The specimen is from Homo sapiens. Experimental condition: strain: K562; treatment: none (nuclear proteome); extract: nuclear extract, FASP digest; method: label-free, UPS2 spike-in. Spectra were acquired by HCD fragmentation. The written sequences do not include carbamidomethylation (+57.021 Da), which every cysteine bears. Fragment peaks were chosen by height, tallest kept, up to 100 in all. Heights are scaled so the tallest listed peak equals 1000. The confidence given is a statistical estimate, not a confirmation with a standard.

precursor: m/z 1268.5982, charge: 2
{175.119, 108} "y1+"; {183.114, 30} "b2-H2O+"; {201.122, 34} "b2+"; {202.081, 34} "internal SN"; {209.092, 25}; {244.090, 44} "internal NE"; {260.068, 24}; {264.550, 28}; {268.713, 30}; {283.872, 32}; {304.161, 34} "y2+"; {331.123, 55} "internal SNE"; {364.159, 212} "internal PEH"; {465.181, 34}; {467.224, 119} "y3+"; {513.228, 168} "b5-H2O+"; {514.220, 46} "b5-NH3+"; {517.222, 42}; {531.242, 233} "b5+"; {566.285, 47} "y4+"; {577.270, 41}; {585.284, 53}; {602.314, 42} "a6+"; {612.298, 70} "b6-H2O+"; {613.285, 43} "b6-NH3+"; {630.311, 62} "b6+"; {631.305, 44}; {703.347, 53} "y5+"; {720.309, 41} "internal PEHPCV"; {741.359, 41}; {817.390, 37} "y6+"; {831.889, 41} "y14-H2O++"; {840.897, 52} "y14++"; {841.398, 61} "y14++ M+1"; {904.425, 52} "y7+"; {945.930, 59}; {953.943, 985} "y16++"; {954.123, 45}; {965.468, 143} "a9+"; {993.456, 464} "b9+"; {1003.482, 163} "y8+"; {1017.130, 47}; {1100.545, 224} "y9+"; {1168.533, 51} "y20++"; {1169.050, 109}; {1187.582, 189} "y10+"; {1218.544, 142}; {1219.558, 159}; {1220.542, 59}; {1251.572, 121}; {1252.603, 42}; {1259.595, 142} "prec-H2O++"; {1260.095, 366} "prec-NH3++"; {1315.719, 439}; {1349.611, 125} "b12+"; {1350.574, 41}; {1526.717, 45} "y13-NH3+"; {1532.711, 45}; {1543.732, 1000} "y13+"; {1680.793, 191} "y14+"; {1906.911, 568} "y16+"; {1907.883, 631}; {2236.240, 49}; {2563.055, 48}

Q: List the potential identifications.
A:
1. SISNEVPEHPCVSPVSNHVYER, 99%